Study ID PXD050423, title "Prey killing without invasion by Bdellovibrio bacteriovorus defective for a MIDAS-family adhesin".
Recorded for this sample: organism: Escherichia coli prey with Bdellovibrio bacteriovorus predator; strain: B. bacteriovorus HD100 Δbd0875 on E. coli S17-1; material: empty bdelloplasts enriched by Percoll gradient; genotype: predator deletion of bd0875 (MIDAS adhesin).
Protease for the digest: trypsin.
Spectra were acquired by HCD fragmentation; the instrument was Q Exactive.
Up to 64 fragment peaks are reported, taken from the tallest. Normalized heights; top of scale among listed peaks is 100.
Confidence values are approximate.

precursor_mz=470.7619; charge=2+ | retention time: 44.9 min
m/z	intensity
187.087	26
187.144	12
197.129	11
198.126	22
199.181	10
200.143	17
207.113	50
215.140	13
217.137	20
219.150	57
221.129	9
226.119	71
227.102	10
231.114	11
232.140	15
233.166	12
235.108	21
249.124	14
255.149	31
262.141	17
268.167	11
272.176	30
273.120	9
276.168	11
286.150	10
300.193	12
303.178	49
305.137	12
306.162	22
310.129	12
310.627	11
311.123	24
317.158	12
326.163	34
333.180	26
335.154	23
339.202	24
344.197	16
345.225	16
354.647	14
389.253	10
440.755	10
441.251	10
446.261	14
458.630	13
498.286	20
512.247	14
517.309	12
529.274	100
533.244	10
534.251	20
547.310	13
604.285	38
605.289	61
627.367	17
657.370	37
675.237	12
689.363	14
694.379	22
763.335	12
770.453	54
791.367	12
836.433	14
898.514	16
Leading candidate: FVFTIADK
Estimated confidence: high
Modifications: none
Molecular formula: C46H69N9O12
Theoretical neutral mass: 939.5066 Da
Bonds covered: 5 of 7
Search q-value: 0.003
Observed mass: 939.509 Da
Order not shown by the fragments: F1-V2, D7-K8
Marked peaks: 219.150 = a(2), 262.141 = y(2), 333.180 = y(3), 446.261 = y(4), 547.310 = y(5), 694.379 = y(6)